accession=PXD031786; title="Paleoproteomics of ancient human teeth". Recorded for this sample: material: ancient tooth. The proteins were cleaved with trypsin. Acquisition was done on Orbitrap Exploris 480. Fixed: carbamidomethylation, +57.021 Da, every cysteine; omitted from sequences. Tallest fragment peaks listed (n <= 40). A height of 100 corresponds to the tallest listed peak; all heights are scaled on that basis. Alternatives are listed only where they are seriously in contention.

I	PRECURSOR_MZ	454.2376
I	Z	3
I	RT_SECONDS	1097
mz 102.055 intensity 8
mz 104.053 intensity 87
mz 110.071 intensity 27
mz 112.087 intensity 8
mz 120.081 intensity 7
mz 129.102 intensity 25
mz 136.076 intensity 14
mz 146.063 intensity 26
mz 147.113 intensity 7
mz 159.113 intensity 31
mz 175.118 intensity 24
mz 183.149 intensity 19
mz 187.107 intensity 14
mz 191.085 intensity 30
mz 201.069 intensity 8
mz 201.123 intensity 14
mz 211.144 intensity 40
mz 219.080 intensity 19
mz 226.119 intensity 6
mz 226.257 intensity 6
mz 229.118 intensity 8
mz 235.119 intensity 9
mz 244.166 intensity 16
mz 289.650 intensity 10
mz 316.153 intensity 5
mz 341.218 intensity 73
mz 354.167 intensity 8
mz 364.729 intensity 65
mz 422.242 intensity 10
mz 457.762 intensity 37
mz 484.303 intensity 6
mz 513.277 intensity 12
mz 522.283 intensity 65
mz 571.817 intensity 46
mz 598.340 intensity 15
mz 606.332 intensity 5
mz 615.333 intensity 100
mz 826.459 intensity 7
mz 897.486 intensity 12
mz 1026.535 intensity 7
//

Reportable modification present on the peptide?
No, none to report.

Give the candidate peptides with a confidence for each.
MSVEADINGLRR
ID confidence: 0.99

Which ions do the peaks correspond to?
175.118 y1; 364.729 y6^2; 422.242 y7^2; 457.762 y8^2; 522.283 y9^2; 571.817 y10^2; 615.333 y11^2; 219.080 b2; 484.303 y4-17; 598.340 y5-17; 826.459 y7-17; 897.486 y8-17; 1026.535 y9-17; 513.277 y9-18^2; 606.332 y11-18^2; 201.069 b2-18; 191.085 a2; 159.113 int. SV-28; 187.107 int. SV; 201.123 int. VE-28; 229.118 int. VE; 102.055 Imm-E; 104.053 Imm-M; 112.087 Imm-R-17